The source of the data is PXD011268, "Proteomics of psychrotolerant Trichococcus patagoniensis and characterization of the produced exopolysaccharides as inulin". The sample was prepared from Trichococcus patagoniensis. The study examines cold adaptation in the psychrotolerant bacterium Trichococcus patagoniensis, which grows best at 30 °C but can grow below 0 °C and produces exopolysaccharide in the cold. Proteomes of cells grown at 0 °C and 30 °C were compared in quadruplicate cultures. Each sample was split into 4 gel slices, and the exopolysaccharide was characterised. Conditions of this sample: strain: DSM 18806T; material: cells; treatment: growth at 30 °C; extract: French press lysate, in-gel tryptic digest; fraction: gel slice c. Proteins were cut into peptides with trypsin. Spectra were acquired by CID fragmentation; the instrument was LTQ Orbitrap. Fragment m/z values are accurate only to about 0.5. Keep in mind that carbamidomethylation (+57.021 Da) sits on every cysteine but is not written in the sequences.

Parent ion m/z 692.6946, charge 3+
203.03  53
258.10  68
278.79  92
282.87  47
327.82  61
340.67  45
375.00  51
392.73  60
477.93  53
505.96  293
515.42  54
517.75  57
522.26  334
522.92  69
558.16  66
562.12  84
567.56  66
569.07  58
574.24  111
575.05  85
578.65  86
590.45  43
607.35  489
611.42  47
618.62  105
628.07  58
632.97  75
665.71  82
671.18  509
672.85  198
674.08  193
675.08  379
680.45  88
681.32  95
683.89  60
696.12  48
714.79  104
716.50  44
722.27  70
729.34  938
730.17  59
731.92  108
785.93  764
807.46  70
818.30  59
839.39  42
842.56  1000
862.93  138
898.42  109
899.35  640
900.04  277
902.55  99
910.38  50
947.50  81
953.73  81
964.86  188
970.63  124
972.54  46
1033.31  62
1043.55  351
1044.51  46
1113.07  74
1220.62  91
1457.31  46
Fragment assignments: 632.97 = y6, 818.30 = y8, 1043.55 = y11, 522.26 = y11^2+, 578.65 = y12^2+, 607.35 = y13^2+, 672.85 = y14^2+, 729.34 = y15^2+, 785.93 = y16^2+, 842.56 = y17^2+, 562.12 = y17^3+, 899.35 = y18^2+, 964.86 = y19^2+, 278.79 = b2, 392.73 = b3, 505.96 = b4, 731.92 = b6, 862.93 = b7, 1033.31 = b9, 722.27 = b14^2+, 558.16 = y5-H2O, 375.00 = b3-H2O, 477.93 = a4, 1044.51 = y11 M+1
Interpretation: M[+15.9949]MNLIIMGLPGAGKGTQAEK
Confidence: moderate, 75%
Competing matches: MM[+15.9949]NLIIMGLPGAGKGTQAEK - very low, 25%
The fragments leave the site open.
Protein match: Adenylate kinase (adk, A0A2T5IP74); Species: Trichococcus patagoniensis; Precursor neutral mass: 2075.062 Da